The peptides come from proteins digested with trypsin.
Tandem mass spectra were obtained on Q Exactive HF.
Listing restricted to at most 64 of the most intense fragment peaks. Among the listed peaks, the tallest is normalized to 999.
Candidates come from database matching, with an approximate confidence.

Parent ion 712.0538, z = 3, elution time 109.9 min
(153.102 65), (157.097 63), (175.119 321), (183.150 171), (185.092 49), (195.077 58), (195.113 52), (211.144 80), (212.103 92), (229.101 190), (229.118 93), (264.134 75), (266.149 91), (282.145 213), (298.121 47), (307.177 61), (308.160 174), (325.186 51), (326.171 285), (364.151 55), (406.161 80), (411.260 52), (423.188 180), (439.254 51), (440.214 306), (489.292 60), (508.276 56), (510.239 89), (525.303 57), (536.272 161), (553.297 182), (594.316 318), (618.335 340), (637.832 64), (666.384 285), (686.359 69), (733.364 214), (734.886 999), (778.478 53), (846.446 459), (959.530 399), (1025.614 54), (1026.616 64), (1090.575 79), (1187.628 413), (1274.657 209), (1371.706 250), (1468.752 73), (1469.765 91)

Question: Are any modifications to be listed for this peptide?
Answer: The answer is no.

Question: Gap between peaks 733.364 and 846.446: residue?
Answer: The gap amounts to 113.082; the matching residue is leucine or isoleucine (L/I) at residue mass 113.084.

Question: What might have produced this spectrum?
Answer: NPLDLLPPSPMILDEWKR
Est. probability: 99%
Next best: -

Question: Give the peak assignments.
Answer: 157.10 is internal PS-CO | 175.12 is y1 | 183.15 is internal PL-CO | 185.09 is internal PS | 195.08 is b2-NH3 | 195.11 is internal PP | 211.14 is internal PL | 212.10 is b2 | 229.10 is internal PM | 229.12 is internal LD | 264.13 is internal PPS-H2O | 282.15 is internal PPS | 307.18 is b3-H2O | 308.16 is b3-NH3 | 325.19 is b3 | 326.17 is internal PLD | 423.19 is b4-NH3 | 439.25 is internal PLDL | 440.21 is b4 | 489.29 is y3 | 510.24 is internal PPSPM | 525.30 is a5 | 536.27 is b5-NH3 | 553.30 is b5 | 594.32 is y9^2 | 618.34 is y4 | 637.83 is y10^2 | 666.38 is b6 | 686.36 is y11^2 | 733.36 is y5 | 734.89 is y12^2 | 846.45 is y6 | 959.53 is y7 | 1090.58 is y8 | 1187.63 is y9 | 1274.66 is y10 | 1371.71 is y11 | 1468.75 is y12 | 1469.77 is y12 13C